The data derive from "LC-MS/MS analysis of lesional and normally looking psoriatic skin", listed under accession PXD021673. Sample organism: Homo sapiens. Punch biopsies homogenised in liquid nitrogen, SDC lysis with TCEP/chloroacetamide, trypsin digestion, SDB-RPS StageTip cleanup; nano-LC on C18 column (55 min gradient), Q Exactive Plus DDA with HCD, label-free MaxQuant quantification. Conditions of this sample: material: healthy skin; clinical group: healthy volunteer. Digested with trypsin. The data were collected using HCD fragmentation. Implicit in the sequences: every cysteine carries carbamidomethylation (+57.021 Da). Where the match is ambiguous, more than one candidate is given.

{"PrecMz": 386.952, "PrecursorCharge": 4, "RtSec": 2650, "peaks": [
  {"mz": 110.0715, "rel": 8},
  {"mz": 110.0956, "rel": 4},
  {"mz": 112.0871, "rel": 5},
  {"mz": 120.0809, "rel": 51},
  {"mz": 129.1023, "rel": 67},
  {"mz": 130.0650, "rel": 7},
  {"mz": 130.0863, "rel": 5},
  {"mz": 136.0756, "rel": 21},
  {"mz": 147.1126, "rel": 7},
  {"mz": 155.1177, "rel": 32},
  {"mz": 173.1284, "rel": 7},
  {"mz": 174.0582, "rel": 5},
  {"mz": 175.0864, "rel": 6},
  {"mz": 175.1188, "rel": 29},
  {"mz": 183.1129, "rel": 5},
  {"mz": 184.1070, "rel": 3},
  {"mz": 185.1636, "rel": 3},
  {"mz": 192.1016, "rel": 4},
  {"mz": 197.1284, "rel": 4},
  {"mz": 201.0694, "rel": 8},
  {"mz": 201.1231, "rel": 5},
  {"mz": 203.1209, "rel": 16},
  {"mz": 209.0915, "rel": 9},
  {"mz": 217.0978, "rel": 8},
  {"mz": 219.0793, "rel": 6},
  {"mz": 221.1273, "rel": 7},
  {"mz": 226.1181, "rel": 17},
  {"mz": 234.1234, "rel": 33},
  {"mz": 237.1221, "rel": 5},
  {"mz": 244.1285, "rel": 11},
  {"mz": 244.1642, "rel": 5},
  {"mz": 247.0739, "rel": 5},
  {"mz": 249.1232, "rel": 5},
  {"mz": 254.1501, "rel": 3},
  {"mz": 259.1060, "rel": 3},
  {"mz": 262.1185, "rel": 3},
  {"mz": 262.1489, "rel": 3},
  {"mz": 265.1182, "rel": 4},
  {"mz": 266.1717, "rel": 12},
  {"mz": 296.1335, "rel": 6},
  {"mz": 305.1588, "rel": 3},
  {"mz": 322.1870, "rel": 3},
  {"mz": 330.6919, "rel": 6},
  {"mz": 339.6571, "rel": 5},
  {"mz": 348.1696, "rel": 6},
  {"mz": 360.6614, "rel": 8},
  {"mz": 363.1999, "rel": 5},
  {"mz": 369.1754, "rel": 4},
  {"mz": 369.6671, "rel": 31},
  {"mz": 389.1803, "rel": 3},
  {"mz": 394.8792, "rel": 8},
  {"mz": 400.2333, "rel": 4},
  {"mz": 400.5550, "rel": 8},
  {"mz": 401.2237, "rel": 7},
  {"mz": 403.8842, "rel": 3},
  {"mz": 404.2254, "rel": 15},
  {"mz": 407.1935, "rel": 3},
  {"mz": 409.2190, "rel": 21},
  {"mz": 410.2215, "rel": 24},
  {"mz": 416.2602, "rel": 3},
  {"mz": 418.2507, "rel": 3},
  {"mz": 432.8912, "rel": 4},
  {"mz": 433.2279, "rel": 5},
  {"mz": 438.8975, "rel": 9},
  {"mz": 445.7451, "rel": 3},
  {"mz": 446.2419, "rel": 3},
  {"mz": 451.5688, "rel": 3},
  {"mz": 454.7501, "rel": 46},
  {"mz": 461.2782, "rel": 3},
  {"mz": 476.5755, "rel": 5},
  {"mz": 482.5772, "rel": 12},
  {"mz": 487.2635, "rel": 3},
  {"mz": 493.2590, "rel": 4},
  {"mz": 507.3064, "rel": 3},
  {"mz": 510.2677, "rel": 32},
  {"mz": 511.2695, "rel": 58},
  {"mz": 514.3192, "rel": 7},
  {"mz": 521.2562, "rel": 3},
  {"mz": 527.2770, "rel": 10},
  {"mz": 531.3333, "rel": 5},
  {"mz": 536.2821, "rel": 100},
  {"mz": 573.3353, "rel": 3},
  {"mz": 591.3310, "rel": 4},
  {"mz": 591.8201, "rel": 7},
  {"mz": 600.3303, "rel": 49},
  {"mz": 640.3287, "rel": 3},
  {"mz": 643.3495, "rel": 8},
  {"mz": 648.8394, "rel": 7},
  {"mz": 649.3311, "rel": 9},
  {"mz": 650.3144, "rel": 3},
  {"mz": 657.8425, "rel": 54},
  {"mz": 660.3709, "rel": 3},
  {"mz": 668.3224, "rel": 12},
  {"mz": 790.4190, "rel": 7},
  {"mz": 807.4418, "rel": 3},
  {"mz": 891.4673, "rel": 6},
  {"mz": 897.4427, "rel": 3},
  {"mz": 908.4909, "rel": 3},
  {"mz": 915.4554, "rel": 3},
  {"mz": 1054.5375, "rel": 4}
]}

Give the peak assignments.
- 175.1188: y1
- 418.2507: y3
- 531.3333: y4
- 266.1717: y4^2
- 660.3709: y5
- 330.6919: y5^2
- 807.4418: y6
- 404.2254: y6^2
- 908.4909: y7
- 454.7501: y7^2
- 536.2821: y8^2
- 600.3303: y9^2
- 400.5550: y9^3
- 657.8425: y10^2
- 438.8975: y10^3
- 482.5772: y11^3
- 401.2237: y3-17
- 643.3495: y5-17
- 790.4190: y6-17
- 891.4673: y7-17
- 445.7451: y7-18^2
- 1054.5375: y8-17
- 527.2770: y8-18^2
- 591.8201: y9-17^2
- 648.8394: y10-18^2
- 649.3311: y10-17^2
- 203.1209: a2
- 173.1284: int LS-28
- 183.1129: int LS-18
- 201.1231: int LS
- 219.0793: int MD-28
- 221.1273: int TF-28
- 237.1221: int YT-28
- 244.1285: int DK
- 247.0739: int MD
- 249.1232: int TF
- 265.1182: int YT
- 407.1935: int DKY
- 112.0871: R-17 immonium
- 120.0809: F immonium
- 136.0756: Y immonium

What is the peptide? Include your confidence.
VMDKYTFELSRR
P(correct): 99%
Competing matches: none